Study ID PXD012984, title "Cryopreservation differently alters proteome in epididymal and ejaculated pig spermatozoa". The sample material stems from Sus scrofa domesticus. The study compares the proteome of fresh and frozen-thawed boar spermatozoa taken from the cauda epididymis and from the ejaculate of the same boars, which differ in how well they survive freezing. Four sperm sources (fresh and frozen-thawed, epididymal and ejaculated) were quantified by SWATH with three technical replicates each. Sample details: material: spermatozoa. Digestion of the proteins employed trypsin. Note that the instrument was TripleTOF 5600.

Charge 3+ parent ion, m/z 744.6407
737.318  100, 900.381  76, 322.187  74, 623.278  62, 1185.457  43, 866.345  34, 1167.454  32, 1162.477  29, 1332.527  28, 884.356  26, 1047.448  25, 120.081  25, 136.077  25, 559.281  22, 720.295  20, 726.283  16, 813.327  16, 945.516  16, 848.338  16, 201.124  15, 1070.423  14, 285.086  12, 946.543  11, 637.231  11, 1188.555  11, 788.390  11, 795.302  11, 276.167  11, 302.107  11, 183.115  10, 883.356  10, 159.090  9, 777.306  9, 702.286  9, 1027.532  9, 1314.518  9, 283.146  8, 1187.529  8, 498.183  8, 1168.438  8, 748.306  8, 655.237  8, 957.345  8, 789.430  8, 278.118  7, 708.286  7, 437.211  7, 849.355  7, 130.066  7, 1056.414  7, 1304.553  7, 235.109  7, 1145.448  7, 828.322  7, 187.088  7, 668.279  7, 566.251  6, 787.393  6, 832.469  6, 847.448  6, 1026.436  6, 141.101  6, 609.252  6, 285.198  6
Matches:
#1 EVEC[+57.0215]HASAWDFYNGEDFR 0.99
Formula: C98H130N26O33S
Precursor mass error: -0.5 ppm
Matched intensity: 71%
Backbone bonds with an ion: 11 of 17
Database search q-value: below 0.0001
Measured neutral mass: 2230.900 Da
Order taken from the database: E1-A6, F17-R18
Labelled peaks:
737.318  100 <y6>, 900.381  76 <y7>, 322.187  74 <y2>, 623.278  62 <y5>, 1185.457  43 <b10>, 866.345  34 <b8-H2O>, 1167.454  32 <b10-H2O>, 1162.477  29 <y9>, 1332.527  28 <b11>, 884.356  26 <b8>, 1047.448  25 <y8>, 120.081  25 <imm F>, 136.077  25 <imm Y>, 559.281  22 <?>, 720.295  20 <y6-NH3>, 726.283  16 <b6>, 813.327  16 <b7>, 945.516  16 <?>, 848.338  16 <?>, 201.124  15 <a2>, 1070.423  14 <b9>, 285.086  12 <?>, 946.543  11 <?>, 637.231  11 <b5-H2O>, 1188.555  11 <?>, 788.390  11 <?>, 795.302  11 <b7-H2O>, 276.167  11 <?>, 302.107  11 <?>, 183.115  10 <?>, 883.356  10 <y7-NH3>, 159.090  9 <imm W>, 777.306  9 <?>, 702.286  9 <?>, 1027.532  9 <?>, 1314.518  9 <b11-H2O>, 283.146  8 <?>, 1187.529  8 <?>, 498.183  8 <?>, 1168.438  8 <?>, 748.306  8 <b12(2+)>, 655.237  8 <?>, 957.345  8 <?>, 789.430  8 <?>, 278.118  7 <?>, 708.286  7 <b6-H2O>, 437.211  7 <y3>, 849.355  7 <y14-NH3(2+)>, 130.066  7 <?>, 1056.414  7 <?>, 1304.553  7 <?>, 235.109  7 <?>, 1145.448  7 <y9-NH3>, 828.322  7 <?>, 187.088  7 <?>, 668.279  7 <?>, 566.251  6 <y4>, 787.393  6 <?>, 832.469  6 <?>, 847.448  6 <?>, 1026.436  6 <?>, 141.101  6 <?>, 609.252  6 <?>, 285.198  6 <?>